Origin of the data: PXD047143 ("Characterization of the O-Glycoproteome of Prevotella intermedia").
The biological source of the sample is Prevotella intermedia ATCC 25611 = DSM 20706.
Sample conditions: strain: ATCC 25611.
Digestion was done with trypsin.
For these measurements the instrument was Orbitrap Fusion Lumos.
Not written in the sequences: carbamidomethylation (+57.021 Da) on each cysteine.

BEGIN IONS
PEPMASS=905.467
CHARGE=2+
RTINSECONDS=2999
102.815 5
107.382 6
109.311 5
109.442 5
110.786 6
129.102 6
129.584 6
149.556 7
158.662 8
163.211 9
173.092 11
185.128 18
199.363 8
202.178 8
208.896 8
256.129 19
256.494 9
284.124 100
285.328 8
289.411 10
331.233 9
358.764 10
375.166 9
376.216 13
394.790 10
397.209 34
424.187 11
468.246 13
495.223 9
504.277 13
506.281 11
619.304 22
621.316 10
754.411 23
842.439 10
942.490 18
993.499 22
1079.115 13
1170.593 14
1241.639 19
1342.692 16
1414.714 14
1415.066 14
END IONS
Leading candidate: [+26.0157]-EQIATADITSPYYALK, 90%
Modified residues: an acetaldehyde adduct on the N-terminus
Monoisotopic mass: 1808.9196 Da
Cleavages seen: 8 of 15
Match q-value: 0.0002
Observed mass: 1808.919 Da
Order not shown by the fragments: E1-Q2, D7-I8, T9-S10, P11-Y13, A14-K16
Peak labels: 331.233 is y3, 754.411 is y6, 942.490 is y8, 1170.593 is y10, 1241.639 is y11, 621.316 is y11²⁺, 1342.692 is y12, 284.124 is b2, 397.209 is b3, 468.246 is b4, 129.102 is y1-H2O, 256.129 is a2, 173.092 is internal AT, 185.128 is internal IA, 424.187 is internal PYY, 495.223 is internal PYYA